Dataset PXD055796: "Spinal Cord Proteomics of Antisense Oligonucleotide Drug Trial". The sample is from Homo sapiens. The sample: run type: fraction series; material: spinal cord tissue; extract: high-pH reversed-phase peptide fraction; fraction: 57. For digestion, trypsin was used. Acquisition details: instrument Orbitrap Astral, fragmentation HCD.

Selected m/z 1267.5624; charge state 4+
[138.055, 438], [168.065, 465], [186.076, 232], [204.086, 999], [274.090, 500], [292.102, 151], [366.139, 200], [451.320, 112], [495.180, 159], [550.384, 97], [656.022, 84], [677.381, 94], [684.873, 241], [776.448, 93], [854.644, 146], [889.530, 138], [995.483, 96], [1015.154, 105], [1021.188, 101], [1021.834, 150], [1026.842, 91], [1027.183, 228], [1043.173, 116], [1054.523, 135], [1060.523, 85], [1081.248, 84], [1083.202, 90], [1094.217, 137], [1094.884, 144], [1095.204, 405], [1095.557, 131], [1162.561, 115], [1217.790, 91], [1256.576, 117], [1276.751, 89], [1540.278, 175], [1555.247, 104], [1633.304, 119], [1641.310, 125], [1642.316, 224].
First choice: [TMTpro]-DGSIVIHNLDYSDNGTFTC[Carbamidomethyl]DVK[TMTpro], glycosylated (about 1988 Da of glycan, composition uncertain), taking the precursor as the M+1 isotope peak (probable, 90%)
Neutral mass: 5066.220 Da
Fragment annotation:
[138.055, 438] [HexNAc fragment oxonium], [168.065, 465] [HexNAc-2H2O oxonium], [186.076, 232] [HexNAc-H2O oxonium], [204.086, 999] [HexNAc oxonium], [274.090, 500] [?], [292.102, 151] [?], [366.139, 200] [HexHexNAc oxonium], [451.320, 112] [y1], [495.180, 159] [?], [550.384, 97] [y2], [656.022, 84] [?], [677.381, 94] [b4], [684.873, 241] [b10++], [776.448, 93] [b5], [854.644, 146] [?], [889.530, 138] [b6], [995.483, 96] [?], [1015.154, 105] [?], [1021.188, 101] [?], [1021.834, 150] [?], [1026.842, 91] [Y0+++], [1027.183, 228] [Y0+++ isotope], [1043.173, 116] [?], [1054.523, 135] [?], [1060.523, 85] [?], [1081.248, 84] [?], [1083.202, 90] [?], [1094.217, 137] [?], [1094.884, 144] [?], [1095.204, 405] [?], [1095.557, 131] [?], [1162.561, 115] [?], [1217.790, 91] [?], [1256.576, 117] [b20-NH3++], [1276.751, 89] [?], [1540.278, 175] [?], [1555.247, 104] [?], [1633.304, 119] [?], [1641.310, 125] [Y1++], [1642.316, 224] [?].